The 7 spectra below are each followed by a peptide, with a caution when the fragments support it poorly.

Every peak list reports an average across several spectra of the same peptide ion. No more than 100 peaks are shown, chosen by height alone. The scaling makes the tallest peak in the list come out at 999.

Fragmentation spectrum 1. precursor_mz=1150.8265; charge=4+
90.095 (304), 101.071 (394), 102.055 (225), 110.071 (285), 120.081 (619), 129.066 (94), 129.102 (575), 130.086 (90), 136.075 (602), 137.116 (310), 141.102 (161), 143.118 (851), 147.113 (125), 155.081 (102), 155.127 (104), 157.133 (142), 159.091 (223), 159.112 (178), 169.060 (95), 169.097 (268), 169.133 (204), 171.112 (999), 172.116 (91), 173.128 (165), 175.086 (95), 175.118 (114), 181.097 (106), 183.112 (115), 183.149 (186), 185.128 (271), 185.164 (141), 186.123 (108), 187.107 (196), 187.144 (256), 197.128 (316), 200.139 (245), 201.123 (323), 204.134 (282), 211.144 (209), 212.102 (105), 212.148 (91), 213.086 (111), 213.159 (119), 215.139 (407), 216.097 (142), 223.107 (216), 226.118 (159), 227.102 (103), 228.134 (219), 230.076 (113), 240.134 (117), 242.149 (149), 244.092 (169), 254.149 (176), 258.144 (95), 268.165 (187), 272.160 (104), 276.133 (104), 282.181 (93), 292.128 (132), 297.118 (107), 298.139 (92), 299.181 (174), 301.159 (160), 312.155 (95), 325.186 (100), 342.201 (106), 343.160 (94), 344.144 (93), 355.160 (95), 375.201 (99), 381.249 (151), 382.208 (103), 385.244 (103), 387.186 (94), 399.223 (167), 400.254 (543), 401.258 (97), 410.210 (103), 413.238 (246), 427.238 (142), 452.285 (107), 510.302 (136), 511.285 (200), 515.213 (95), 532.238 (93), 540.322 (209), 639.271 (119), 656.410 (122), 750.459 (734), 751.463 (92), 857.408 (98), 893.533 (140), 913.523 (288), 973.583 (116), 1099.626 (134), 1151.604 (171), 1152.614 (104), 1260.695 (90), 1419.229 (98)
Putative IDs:
  GIEIVSYQGQDNIYSDLTAGRIDAAFQDEVAASEGFLKQPVGK (0.60)
Matched peaks: 101.071 = imm Q | 102.055 = imm E | 120.081 = imm F | 129.102 = y1-H2O | 130.086 = y1-NH3 | 136.075 = imm Y | 143.118 = a2 | 147.113 = y1 | 171.112 = b2 | 172.116 = b2 iso1 | 186.123 = y2-H2O | 187.107 = y2-NH3 | 204.134 = y2 | 242.149 = internal-VAA | 254.149 = internal-PVG | 272.160 = a3 | 325.186 = internal-QPV | 342.201 = internal-EIV | 343.160 = internal-DNI | 344.144 = internal-DEV | 382.208 = internal-QPVG | 385.244 = a4 | 400.254 = y4 | 401.258 = y4 iso1 | 413.238 = b4 | 511.285 = y5-NH3 | 656.410 = y6 | 973.583 = y9 | 1260.695 = y12

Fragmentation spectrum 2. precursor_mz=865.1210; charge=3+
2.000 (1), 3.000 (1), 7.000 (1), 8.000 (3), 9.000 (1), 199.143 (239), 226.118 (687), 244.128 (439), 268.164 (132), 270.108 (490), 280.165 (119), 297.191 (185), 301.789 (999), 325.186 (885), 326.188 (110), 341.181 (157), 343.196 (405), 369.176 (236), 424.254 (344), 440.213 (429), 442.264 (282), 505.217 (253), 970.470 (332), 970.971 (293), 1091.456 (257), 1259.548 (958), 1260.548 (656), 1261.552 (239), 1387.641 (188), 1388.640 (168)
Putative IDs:
  GVSVVVLPGDVALKPAPEGATMHWY (0.90)
Calculated mass: 2592.3410 Da; Taxon: Escherichia coli
Matched peaks: 199.143 = internal-VV | 226.118 = b3-H2O | 244.128 = b3 | 268.164 = internal-LPG | 270.108 = internal-PGD | 297.191 = internal-KPA | 325.186 = b4-H2O | 326.188 = b4-H2O iso1 | 343.196 = b4 | 369.176 = internal-PGDV | 424.254 = b5-H2O | 440.213 = internal-PGDVA | 442.264 = b5 | 505.217 = y3 | 970.470 = y18^2 | 970.971 = y18^2 iso1 | 1091.456 = y9 | 1259.548 = y11 | 1260.548 = y11 iso1 | 1261.552 = y11 iso2 | 1387.641 = y12 | 1388.640 = y12 iso1

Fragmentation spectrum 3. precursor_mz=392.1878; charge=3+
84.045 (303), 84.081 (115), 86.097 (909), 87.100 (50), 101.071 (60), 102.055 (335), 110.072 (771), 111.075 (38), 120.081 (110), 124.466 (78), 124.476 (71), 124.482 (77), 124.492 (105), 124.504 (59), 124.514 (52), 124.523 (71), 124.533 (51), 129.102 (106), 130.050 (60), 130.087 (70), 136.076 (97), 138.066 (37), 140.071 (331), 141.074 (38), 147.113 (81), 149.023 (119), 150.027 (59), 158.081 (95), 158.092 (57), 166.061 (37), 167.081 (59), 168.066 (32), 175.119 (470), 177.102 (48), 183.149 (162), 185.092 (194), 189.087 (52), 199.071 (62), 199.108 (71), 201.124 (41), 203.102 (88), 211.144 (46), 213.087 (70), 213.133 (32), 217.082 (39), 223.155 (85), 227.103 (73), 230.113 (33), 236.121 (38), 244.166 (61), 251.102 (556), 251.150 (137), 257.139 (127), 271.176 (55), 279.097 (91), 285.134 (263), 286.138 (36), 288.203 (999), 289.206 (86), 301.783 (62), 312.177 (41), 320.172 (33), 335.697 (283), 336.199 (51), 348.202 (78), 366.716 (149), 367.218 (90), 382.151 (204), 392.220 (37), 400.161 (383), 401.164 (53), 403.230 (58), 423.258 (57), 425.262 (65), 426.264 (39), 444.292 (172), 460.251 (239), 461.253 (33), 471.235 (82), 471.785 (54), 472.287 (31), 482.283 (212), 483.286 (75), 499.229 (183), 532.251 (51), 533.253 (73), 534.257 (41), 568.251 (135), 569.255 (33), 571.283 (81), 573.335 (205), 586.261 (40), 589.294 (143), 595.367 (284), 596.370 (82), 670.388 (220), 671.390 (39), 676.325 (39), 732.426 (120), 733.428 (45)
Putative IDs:
  HFDVSEGDIR (0.99)
Calculated mass: 1173.5415 Da; Taxon: Escherichia coli
Matched peaks: 84.045 = imm E-H2O | 86.097 = imm L/I | 87.100 = imm L/I iso1 | 102.055 = imm E | 110.072 = imm H | 111.075 = imm H iso1 | 120.081 = imm F | 158.092 = y1-NH3 | 175.119 = y1 | 189.087 = internal-SE-CO | 199.071 = internal-SE-H2O | 217.082 = internal-SE | 257.139 = a2 | 271.176 = y2-NH3 | 285.134 = b2 | 286.138 = internal-GDI | 288.203 = y2 | 289.206 = y2 iso1 | 382.151 = b3-H2O | 400.161 = b3 | 401.164 = b3 iso1 | 403.230 = y3 | 460.251 = y4 | 461.253 = y4 iso1 | 471.235 = a4 | 499.229 = b4 | 568.251 = b5-H2O | 569.255 = b5-H2O iso1 | 571.283 = y5-H2O | 586.261 = b5 | 589.294 = y5 | 676.325 = y6

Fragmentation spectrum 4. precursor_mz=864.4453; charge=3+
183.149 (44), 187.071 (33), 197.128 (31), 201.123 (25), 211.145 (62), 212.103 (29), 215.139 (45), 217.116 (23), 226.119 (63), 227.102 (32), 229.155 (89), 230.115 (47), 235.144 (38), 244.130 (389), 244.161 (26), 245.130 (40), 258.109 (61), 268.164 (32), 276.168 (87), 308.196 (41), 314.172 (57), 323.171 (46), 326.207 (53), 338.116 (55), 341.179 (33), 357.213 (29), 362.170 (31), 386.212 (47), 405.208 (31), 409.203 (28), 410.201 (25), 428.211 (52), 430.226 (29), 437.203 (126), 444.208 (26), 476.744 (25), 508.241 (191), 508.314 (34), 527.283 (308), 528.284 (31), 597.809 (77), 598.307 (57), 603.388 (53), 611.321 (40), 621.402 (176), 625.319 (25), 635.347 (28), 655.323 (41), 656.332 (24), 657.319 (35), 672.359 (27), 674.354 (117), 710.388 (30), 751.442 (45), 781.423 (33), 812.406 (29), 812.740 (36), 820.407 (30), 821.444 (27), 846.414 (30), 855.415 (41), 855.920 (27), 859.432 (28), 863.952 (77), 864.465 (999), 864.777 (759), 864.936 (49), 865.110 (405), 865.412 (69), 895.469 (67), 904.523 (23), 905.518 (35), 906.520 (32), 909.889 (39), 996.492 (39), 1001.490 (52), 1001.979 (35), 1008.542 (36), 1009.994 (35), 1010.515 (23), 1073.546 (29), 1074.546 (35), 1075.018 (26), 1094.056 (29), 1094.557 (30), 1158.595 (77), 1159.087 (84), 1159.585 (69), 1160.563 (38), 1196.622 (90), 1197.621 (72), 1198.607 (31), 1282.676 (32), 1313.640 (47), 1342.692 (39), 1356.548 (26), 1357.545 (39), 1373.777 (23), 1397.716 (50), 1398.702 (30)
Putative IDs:
  GVVGLFPANRVGDDIEIYRDETR (0.90)
Calculated mass: 2590.3140 Da; Taxon: Escherichia coli
Matched peaks: 276.168 = y2 | 405.208 = y3 | 476.744 = y7^2 | 597.809 = y9^2 | 598.307 = y9^2 iso1 | 655.323 = y10^2 | 812.406 = y21^3 | 812.740 = y21^3 iso1 | 1001.490 = y17-NH3^2 | 1001.979 = y17-NH3^2 iso1 | 1009.994 = y17^2 | 1075.018 = y18-NH3^2 | 1094.056 = b20^2 | 1094.557 = b20^2 iso1 | 1158.595 = b21^2 | 1159.087 = b21^2 iso1 | 1159.585 = b21^2 iso2 | 1282.676 = b13 | 1397.716 = b14 | 1398.702 = b14 iso1

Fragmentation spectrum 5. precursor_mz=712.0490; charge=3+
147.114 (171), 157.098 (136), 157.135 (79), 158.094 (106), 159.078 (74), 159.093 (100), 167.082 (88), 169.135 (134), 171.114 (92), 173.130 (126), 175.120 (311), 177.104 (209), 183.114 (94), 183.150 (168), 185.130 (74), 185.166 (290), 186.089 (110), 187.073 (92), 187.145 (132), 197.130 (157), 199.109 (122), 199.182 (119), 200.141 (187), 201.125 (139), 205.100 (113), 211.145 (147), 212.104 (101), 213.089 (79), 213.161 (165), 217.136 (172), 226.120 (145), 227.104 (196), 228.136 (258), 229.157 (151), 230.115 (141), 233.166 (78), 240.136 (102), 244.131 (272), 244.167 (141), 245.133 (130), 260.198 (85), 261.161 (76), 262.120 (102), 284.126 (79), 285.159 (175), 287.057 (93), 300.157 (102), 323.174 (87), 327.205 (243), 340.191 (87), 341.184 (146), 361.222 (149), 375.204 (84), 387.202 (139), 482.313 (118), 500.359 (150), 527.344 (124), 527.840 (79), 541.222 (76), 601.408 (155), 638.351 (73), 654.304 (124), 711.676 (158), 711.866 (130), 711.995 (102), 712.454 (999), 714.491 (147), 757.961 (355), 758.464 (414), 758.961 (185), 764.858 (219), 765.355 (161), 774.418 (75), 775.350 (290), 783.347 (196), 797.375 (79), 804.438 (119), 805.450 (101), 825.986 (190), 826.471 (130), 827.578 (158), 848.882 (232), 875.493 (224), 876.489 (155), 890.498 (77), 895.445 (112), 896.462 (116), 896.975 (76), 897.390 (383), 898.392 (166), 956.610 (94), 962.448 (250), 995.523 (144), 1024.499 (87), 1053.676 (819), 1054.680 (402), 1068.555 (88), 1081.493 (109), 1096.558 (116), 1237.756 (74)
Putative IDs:
  HGNMTLENPSPELLTVLIR (0.99)
Calculated mass: 2133.1252 Da
Matched peaks: 158.094 = y1-NH3 | 175.120 = y1 | 340.191 = internal-PEL | 500.359 = y4 | 527.344 = y9^2 | 527.840 = y9^2 iso1 | 541.222 = b5 | 601.408 = y5 | 654.304 = b6 | 714.491 = y6 | 783.347 = b7 | 827.578 = y7 | 897.390 = b8 | 898.392 = b8 iso1 | 956.610 = y8 | 1053.676 = y9 | 1054.680 = y9 iso1 | 1081.493 = b10 | 1237.756 = y11

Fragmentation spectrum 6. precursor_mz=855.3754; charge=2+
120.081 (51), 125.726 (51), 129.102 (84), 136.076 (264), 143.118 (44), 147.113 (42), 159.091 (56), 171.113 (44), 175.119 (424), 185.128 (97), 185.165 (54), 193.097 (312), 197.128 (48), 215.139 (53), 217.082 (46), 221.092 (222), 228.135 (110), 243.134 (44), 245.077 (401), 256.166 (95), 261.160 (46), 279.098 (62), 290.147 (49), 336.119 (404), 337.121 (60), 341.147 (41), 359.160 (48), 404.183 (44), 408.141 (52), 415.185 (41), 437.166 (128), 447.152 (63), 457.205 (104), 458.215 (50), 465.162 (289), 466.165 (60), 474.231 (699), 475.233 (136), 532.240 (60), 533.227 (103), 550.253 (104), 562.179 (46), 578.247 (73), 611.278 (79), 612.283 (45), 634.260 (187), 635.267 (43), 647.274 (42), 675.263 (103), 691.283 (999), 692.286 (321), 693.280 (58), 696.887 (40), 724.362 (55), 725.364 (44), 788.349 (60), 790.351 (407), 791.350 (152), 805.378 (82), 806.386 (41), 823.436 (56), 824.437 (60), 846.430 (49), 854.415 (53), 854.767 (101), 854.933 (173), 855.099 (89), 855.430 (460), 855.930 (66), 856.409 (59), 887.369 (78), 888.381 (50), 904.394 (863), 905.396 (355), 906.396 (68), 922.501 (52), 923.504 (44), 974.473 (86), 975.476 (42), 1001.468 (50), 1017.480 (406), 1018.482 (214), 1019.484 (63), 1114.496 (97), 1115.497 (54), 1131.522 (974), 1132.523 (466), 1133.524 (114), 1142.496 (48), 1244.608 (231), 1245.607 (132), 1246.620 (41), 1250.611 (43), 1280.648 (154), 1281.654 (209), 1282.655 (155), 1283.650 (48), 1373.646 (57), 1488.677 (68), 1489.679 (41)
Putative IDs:
  GYDEIN[Deamidated]LNVGC[Carbamidomethyl]PSDR (0.99)
Calculated mass: 1708.7363 Da; Taxon: Escherichia coli
Matched peaks: 136.076 = imm Y | 175.119 = y1 | 193.097 = a2 | 215.139 = internal-EI-CO | 217.082 = internal-DE-CO | 221.092 = b2 | 228.135 = internal-LN | 243.134 = internal-EI | 245.077 = internal-DE | 279.098 = internal-YD | 290.147 = y2 | 336.119 = b3 | 337.121 = b3 iso1 | 408.141 = internal-YDE | 437.166 = a4 | 447.152 = b4-H2O | 457.205 = y4-NH3 | 458.215 = y4-NH3 iso1 | 465.162 = b4 | 466.165 = b4 iso1 | 474.231 = y4 | 475.233 = y4 iso1 | 550.253 = a5 | 578.247 = b5 | 634.260 = y5 | 635.267 = y5 iso1 | 675.263 = b6-H2O | 691.283 = y6 | 692.286 = y6 iso1 | 693.280 = y6 iso2 | 788.349 = b7-H2O | 790.351 = y7 | 791.350 = y7 iso1 | 887.369 = y8-NH3 | 888.381 = y8-NH3 iso1 | 904.394 = y8 | 905.396 = y8 iso1 | 906.396 = y8 iso2 | 1001.468 = b9-H2O | 1017.480 = y9 | 1018.482 = y9 iso1 | 1019.484 = y9 iso2 | 1114.496 = y10-H2O | 1115.497 = y10-H2O iso1

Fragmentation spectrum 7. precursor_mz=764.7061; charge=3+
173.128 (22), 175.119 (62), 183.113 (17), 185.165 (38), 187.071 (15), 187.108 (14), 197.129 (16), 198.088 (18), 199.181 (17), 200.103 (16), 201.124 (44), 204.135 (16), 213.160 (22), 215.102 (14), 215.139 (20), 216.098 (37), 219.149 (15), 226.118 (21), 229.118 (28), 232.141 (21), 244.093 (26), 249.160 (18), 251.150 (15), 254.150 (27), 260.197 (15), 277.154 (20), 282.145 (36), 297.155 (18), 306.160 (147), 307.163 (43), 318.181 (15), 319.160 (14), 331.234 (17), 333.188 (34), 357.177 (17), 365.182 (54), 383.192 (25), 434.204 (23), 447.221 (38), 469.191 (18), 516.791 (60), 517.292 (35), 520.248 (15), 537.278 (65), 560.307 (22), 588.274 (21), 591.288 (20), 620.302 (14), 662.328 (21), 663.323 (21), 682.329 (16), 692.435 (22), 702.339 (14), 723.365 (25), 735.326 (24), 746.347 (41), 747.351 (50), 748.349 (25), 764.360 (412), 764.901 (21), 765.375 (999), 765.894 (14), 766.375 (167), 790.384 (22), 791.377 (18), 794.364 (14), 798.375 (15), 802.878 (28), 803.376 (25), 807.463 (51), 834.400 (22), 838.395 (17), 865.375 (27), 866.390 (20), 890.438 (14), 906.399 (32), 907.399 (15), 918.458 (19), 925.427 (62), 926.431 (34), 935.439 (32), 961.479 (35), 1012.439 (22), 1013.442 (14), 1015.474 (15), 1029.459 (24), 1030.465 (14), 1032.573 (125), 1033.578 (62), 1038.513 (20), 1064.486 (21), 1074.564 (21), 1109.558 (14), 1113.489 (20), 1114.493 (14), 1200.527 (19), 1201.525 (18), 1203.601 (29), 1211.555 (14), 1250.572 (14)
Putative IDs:
  HIGPDAAQQQEMLNAVGAQSLN (0.90)
Calculated mass: 2291.0964 Da; Taxon: Escherichia coli
Matched peaks: 229.118 = y2-NH3 | 251.150 = b2 | 520.248 = b5 | 588.274 = b11^2 | 591.288 = b6 | 662.328 = b7 | 790.384 = b8 | 791.377 = b8 iso1 | 794.364 = b15-NH3^2 | 802.878 = b15^2 | 803.376 = b15^2 iso1 | 890.438 = a9 | 918.458 = b9 | 1015.474 = b20-NH3^2 | 1029.459 = b10-NH3 | 1030.465 = b10-NH3 iso1

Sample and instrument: This one is from Escherichia coli. For these spectra the fragmentation method was HCD.